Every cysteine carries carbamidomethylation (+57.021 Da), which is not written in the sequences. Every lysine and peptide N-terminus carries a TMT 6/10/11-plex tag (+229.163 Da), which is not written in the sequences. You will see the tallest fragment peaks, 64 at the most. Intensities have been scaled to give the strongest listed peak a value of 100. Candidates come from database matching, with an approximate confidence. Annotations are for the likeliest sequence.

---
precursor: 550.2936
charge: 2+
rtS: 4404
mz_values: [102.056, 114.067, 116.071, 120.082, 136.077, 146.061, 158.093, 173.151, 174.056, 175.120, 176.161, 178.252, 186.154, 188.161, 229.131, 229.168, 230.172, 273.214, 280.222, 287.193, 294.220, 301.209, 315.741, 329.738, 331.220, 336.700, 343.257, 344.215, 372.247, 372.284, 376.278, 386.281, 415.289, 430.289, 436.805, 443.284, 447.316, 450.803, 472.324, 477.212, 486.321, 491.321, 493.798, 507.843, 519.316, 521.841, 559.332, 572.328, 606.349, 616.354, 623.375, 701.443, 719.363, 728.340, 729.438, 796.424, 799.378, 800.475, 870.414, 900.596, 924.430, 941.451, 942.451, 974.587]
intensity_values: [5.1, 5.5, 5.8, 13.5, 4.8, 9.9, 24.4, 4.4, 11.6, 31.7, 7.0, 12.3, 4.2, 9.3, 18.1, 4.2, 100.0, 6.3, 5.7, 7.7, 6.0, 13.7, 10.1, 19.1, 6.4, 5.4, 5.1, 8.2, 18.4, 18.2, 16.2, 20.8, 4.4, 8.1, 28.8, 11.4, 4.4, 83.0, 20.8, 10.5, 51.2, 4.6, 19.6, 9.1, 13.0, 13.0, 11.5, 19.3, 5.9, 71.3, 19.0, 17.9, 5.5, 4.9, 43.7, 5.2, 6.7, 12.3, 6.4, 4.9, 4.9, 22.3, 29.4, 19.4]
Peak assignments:
  175.120 y1 +R
  728.340 y5
  799.378 y6 +A
  301.209 b1 +A
  372.247 b2 +A
  519.316 b3 +F
  606.349 b4 +S
  796.424 b5 +W[Trp->Kynurenin]
  158.093 y1-17
  477.212 y3-17
  273.214 a1
  491.321 a3
  102.056 immonium E
  120.082 immonium F
  230.172 cleaved tag
Call: AAFSW[Trp->Kynurenin]ER [90%]
Mods: oxidation to kynurenine on W5 | Mass error: +5.9 ppm | Bonds covered: 6 of 6 | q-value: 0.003 | Organism: Desulfitobacterium hafniense

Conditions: The sample derives from Desulfitobacterium hafniense DCB-2. Sample details: strain: DCB-2; material: cells; extract: OFF-Gel peptide fraction; fraction: 07. Enzyme: trypsin. The instrument in this experiment was Orbitrap Fusion Lumos; ions were fragmented by HCD.